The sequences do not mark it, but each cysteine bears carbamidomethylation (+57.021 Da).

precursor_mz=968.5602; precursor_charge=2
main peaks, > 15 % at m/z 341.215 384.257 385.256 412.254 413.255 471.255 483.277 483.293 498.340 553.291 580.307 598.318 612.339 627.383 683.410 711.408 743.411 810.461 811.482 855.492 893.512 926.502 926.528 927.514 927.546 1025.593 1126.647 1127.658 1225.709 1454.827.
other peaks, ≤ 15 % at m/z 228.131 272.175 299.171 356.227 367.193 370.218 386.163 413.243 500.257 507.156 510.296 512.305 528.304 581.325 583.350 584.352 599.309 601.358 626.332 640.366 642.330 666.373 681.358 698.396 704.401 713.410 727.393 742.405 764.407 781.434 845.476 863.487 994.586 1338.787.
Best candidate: IVQAADIVTVALDELLPR (prob. 0.99)
Modified residues: none; Molecular formula: C87H150N22O27; Calculated mass: 1935.1041 Da; Mass error: +0.9 ppm; Share of listed intensity explained: 59%; Bond coverage: 14 of 17; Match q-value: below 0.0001; Source protein: Dimethylallyltransferase/geranyltranstransferase (CCNA_02150, A0A0H3C9P5); Residues: 8-25; Taxon: Caulobacter vibrioides; Measured neutral mass: 1935.106 Da; Order not fixed by the main ion series: I1-Q3, P17-R18
Assigned peaks: 272.175 [y2] | 299.171 [VQA internal] | 341.215 [b3] | 384.257 [a4] | 385.256 [y3] | 386.163 [QAAD internal] | 412.254 [b4] | 483.293 [b5] | 498.340 [y4] | 580.307 [b6-H2O] | 598.318 [b6] | 627.383 [y5] | 683.410 [a7] | 711.408 [b7] | 742.405 [y6] | 810.461 [b8] | 855.492 [y7] | 893.512 [b9-H2O] | 926.528 [y8] | 1025.593 [y9] | 1126.647 [y10] | 1127.658 [y10 M+1] | 1225.709 [y11] | 1338.787 [y12]

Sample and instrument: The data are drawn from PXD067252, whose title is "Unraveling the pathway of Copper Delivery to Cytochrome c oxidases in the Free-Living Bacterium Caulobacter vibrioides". Sample origin: Caulobacter vibrioides NA1000. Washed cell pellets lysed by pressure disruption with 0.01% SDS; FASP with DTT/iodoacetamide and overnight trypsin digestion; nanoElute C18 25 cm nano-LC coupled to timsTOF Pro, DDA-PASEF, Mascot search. Recorded for this sample: strain: NA1000; material: whole cells. Cleaved with trypsin. Instrument: timsTOF Pro.